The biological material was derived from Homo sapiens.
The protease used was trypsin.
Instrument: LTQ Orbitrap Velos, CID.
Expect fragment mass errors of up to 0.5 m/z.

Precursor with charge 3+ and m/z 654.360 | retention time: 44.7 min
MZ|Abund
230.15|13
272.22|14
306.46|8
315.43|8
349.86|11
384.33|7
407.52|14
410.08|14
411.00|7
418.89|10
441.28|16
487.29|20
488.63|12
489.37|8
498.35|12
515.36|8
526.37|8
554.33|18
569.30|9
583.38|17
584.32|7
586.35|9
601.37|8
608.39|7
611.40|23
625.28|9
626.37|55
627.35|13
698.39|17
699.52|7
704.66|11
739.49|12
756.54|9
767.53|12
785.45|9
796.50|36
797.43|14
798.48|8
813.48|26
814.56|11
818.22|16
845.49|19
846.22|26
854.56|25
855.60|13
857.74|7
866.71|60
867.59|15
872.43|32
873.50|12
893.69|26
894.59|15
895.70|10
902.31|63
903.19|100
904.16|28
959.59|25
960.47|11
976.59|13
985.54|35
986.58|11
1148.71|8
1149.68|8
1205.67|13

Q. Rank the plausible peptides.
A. [+229.1629]-PGGLGSSSLYGLGASRPR
P(correct): 0.99

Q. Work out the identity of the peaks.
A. 272.22 y2, 515.36 y4, 586.35 y5, 756.54 y7, 813.48 y8, 976.59 y9, 488.63 y9++, 704.66 y14++, 818.22 y17++, 384.33 b2, 441.28 b3, 554.33 b4, 611.40 b5, 698.39 b6, 785.45 b7, 872.43 b8, 985.54 b9, 1148.71 b10, 1205.67 b11, 767.53 b15++, 845.49 b16++, 569.30 y5-NH3, 626.37 y6-NH3, 526.37 a4, 583.38 a5, 627.35 y6-NH3 13C, 699.52 b6 13C, 814.56 y8 13C, 873.50 b8 13C, 986.58 b9 13C

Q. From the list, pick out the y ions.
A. y2, y4, y5, y7, y8, y9, y14 and y17.

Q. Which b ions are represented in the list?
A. b2, b3, b4, b5, b6, b7, b8, b9, b10, b11, b15 and b16.

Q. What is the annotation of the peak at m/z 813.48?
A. Ion y8 is the peak at m/z 813.48: the last 8 residues (GLGASRPR), charge 1+.

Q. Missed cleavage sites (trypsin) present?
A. No site was missed.